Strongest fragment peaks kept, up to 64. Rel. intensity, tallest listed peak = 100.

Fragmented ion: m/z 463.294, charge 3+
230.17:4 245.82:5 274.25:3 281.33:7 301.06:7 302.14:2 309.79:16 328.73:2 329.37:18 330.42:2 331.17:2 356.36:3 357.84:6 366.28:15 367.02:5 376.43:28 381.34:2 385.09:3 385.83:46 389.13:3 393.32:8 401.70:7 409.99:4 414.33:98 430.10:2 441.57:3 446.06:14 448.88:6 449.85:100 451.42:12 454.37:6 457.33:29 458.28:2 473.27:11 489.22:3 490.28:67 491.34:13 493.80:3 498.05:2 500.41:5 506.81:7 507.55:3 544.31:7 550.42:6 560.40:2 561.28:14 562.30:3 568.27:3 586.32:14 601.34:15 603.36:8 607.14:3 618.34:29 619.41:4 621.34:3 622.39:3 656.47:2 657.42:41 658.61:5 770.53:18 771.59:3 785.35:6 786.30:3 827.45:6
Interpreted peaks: 490.28 y2 +NK[TMT6plex] | 561.28 y3 +A | 618.34 y4 +G | 309.79 y4++ | 366.28 y5++ +L | 401.70 y6++ +A | 451.42 y7++ +V | 586.32 b4 | 657.42 b5 +A | 770.53 b6 +L | 385.83 b6++ | 827.45 b7 +G | 414.33 b7++ | 449.85 b8++ +A | 506.81 b9++ +N | 473.27 y2-NH3 | 544.31 y3-NH3 | 601.34 y4-NH3 | 329.37 b5++ or b1 | 457.33 precursor-H2O+++ | 491.34 y2 13C | 562.30 y3 13C | 619.41 y4 13C | 658.61 b5 13C | 771.59 b6 13C
Peptide: [TMT6plex]-VASVALGANK[TMT6plex] (firm)
Formula: C56[13C]8H112N14[15N]2O17
Calculated mass: 1386.8600 Da
Intensity explained: 76%
Backbone bonds with an ion: 7 of 9
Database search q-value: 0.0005
Measured neutral mass: 1386.860 Da
Residues the ladder does not order: V1-S3

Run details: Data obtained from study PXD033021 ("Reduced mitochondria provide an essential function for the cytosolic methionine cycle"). The sample was prepared from Paratrimastix pyriformis. Conditions of this sample: material: cells; tmt channels: differential centrifugation subcellular fractions (LOPIT). The sample was digested using trypsin. Spectra from Orbitrap Fusion, fragmentation method CID. Fragment tolerance: 0.5 m/z.